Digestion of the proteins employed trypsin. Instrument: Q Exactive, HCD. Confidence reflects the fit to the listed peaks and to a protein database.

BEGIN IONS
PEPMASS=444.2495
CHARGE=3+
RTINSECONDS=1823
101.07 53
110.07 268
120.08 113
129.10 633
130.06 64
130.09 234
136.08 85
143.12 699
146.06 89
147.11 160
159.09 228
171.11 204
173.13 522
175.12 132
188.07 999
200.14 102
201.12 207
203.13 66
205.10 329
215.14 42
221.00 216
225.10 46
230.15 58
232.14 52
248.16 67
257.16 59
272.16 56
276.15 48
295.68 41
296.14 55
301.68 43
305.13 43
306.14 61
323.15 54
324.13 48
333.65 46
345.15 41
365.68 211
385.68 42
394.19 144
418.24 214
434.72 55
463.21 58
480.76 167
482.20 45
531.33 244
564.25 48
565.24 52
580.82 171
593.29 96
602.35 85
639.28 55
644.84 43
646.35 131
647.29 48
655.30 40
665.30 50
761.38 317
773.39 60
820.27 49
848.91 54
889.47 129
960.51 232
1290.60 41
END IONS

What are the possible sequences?
AVTVAKDDLGSVR, very high

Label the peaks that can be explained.
143.12 is a2+ | 761.38 is y7+ | 531.33 is y5+ | 960.51 is y9+ | 418.24 is y4+ | 171.11 is b2+ | 580.82 is y11++ | 480.76 is y9++ | 175.12 is y1+ | 646.35 is y6+ | 889.47 is y8+ | 257.16 is y2-NH3+ | 272.16 is b3+

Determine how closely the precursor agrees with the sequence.
Expected m/z 444.2490; deviation +1.1 ppm.

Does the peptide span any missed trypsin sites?
Missed after K6; count 1.

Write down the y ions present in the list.
y1, y4, y5, y6, y7, y8, y9 and y11.